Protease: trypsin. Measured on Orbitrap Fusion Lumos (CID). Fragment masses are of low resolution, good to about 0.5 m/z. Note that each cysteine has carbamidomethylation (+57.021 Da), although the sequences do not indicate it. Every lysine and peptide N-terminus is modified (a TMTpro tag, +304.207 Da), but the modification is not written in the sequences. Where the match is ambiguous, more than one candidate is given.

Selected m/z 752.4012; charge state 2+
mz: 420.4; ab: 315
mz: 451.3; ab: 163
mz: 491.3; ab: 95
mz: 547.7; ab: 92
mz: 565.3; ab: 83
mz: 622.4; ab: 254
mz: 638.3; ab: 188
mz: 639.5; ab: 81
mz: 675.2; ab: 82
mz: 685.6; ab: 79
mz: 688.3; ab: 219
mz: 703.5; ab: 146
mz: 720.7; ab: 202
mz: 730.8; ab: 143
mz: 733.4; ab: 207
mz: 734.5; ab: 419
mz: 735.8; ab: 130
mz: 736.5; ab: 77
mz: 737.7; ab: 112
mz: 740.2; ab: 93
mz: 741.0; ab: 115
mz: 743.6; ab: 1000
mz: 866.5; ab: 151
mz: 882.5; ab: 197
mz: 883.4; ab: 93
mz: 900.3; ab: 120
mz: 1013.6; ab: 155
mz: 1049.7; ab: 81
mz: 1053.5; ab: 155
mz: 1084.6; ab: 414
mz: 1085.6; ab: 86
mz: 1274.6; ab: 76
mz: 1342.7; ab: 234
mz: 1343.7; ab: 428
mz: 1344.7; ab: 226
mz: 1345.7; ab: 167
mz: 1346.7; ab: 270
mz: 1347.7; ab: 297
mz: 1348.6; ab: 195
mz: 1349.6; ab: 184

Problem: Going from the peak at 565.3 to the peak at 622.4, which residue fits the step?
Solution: The difference is 57.1, which corresponds to glycine (G), residue mass 57.0.

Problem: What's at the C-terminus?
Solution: K, that is, lysine.

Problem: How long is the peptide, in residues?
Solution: The peptide has 8 residues.

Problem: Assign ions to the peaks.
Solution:
ion	m/z
y1	451.3
y2	565.3
y3	622.4
y5	866.5
y6	1013.6
y7	1084.6
b1	420.4
b2	491.3
b3	638.3
b5	882.5
b7	1053.5
b4-NH3	736.5
precursor-H2O++	743.6
b3 isotope	639.5
b5 isotope	883.4
y7 isotope	1085.6

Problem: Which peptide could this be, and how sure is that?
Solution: DAFDEGNK
P(correct): 0.99
Could also be: nothing close

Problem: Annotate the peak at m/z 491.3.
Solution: The peak at m/z 491.3 comes from b2, that is, the first 2 residues (DA), charge 1+.